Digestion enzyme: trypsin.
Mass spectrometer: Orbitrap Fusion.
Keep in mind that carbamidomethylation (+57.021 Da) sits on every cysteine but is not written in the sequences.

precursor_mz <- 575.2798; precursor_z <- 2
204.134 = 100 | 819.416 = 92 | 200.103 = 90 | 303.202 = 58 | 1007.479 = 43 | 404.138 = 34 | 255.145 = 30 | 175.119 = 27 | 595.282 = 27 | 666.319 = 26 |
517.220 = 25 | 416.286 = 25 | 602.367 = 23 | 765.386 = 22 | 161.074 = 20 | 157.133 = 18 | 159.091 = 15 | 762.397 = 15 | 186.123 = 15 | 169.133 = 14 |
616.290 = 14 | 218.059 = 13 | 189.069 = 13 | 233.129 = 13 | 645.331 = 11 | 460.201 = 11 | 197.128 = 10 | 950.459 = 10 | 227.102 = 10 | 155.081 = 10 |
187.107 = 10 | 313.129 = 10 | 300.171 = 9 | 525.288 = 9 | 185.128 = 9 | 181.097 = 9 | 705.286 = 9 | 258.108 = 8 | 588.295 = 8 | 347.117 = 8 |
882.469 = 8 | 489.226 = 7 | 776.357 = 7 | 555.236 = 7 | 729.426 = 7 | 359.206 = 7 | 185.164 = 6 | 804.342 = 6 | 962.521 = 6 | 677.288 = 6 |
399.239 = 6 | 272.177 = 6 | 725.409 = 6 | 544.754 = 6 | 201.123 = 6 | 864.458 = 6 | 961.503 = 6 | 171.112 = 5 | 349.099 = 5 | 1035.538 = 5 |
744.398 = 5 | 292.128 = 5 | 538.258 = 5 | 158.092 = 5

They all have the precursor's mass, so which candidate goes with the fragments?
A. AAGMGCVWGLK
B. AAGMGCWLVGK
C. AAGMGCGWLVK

B. For the b and y ions, the match counts are 6 for A, 9 for B and 6 for C.

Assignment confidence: 99%
Ion assignments: immonium W (159.091); int. GM-CO (161.074); y2-H2O (186.123); y2-NH3 (187.107); int. GM (189.069); b3 (200.103); y2 (204.134); int. GC (218.059); int. WL-CO (272.177); int. WL (300.171); y3 (303.202); b4-H2O (313.129); int. CW (347.117); int. MGC (349.099); int. WLV (399.239); int. GCW (404.138); y4 (416.286); int. CWL (460.201); int. GCWL (517.220); y5 (602.367); y6 (762.397); y7 (819.416); y8 (950.459); y9 (1007.479)